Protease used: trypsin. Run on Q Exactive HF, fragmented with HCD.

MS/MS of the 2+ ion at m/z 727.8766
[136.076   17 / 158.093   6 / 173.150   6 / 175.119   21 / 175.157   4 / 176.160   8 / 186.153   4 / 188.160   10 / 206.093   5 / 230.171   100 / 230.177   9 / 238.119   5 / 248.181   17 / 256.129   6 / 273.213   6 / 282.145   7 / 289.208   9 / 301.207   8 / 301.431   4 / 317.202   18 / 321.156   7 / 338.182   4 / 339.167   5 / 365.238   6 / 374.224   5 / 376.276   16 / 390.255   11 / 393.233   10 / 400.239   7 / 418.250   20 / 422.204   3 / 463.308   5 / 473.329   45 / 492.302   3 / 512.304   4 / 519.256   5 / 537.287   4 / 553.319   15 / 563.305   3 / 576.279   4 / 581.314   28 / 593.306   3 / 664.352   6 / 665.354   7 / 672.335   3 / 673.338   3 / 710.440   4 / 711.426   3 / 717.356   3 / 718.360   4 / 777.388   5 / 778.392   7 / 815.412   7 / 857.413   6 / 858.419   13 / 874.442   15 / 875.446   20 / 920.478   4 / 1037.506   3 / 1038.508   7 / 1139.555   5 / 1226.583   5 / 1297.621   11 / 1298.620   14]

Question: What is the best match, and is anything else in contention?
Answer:
1. [TMT6plex]-STYPPSGPTYR - secure, 99%

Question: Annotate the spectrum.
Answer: 230.17 = tag ion | 581.31 = b(3) | 175.12 = y(1) | 418.25 = b(2) | 317.20 = b(1) | 136.08 = Y immonium | 553.32 = a(3) | 874.44 = y(8) | 390.26 = a(2) | 289.21 = a(1) | 321.16 = y(2)-NH3 | 400.24 = b(2)-H2O | 282.15 = int PPS | 158.09 = y(1)-NH3 | 857.41 = y(8)-NH3 | 256.13 = int GPT | 777.39 = y(7) | 519.26 = y(9)^2 | 339.17 = int PPSG | 238.12 = int GPT-H2O | 576.28 = y(5)-NH3 | 338.18 = y(2) | 563.31 = b(3)-H2O | 593.31 = y(5) | 422.20 = y(3)-NH3 | 1037.51 = y(9)

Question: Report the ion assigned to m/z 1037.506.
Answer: For m/z 1037.506, the assignment is y(9): the last 9 residues (YPPSGPTYR), charge 1+.

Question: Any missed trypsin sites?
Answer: Count: 0.

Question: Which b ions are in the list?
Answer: b1, b2 and b3.

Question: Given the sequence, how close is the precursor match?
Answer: By calculation the m/z is 727.8775, which means an error of -1.2 ppm.